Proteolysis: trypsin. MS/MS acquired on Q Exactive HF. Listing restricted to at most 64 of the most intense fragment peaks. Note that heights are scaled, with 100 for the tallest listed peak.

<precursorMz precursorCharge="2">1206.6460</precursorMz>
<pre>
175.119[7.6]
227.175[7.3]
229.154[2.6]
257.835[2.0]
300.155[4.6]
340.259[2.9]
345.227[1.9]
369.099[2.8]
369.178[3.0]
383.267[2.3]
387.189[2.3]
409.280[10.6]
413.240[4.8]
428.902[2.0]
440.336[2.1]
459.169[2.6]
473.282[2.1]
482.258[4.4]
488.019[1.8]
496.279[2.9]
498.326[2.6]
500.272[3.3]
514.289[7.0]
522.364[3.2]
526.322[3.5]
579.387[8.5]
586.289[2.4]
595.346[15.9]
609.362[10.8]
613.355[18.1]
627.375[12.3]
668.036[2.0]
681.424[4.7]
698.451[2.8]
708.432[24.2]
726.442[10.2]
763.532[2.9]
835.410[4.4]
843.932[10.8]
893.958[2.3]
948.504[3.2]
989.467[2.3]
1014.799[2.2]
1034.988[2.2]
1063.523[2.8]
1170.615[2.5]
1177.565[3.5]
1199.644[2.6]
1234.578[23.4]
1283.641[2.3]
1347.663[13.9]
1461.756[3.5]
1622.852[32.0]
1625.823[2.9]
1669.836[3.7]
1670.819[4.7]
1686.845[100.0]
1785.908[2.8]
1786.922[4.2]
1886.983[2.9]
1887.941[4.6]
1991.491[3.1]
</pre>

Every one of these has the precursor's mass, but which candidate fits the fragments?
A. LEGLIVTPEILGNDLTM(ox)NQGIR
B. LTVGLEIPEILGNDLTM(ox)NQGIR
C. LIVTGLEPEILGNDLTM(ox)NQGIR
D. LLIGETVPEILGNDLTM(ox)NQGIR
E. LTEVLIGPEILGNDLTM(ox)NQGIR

D fits best. Match counts for b and y ions: 16 for A, 13 for B, 13 for C, 18 for D and 12 for E.

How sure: near certain, 99%
Fragment matches: 1686.845: y15; 1622.852: y15-64; 708.432: b7-18; 1234.578: y11; 1347.663: y12; 627.375: b6; 609.362: b6-18; 843.932: y15^2; 726.442: b7; 175.119: y1; 227.175: b2; 413.240: internal-LIGE; 300.155: internal-IGE; 835.410: y7; 1786.922: y16+i; 1669.836: y15-17; 1177.565: y10; 526.322: b5; 948.504: y8; 340.259: b3; 1886.983: y17; 1063.523: y9; 1785.908: y16; 498.326: a5; 387.189: internal-GETV; 473.282: y4; 345.227: y3